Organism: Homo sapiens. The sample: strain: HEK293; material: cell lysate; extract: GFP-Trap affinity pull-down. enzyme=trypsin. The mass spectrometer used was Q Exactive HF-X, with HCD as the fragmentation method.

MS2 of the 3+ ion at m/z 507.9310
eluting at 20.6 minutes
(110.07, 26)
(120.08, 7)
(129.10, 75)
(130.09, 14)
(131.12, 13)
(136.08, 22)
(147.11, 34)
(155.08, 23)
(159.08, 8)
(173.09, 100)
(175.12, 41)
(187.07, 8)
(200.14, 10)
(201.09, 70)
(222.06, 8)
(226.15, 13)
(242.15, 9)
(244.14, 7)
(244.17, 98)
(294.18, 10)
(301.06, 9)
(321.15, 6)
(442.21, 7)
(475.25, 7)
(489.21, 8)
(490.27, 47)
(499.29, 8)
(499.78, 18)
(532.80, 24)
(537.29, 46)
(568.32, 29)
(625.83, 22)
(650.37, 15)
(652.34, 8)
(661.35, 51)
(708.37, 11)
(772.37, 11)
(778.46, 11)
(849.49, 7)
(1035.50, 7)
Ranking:
- AEADAGGTAKLPHQR	confident, 99%
Molecular formula: C63H104N22O22 | Precursor mass error: +1.1 ppm | Organism: Homo sapiens | Precursor neutral mass: 1520.771 Da | Order not shown by the fragments: A1-E2, G6-T8, P12-Q14
Fragment annotation: 175.12 is y1, 537.29 is y4, 650.37 is y5, 778.46 is y6, 849.49 is y7, 532.80 is y10²⁺, 568.32 is y11²⁺, 625.83 is y12²⁺, 661.35 is y13²⁺, 201.09 is b2, 652.34 is y13-H2O²⁺, 173.09 is a2, 159.08 is internal GT, 187.07 is internal AD, 200.14 is internal AK, 110.07 is imm H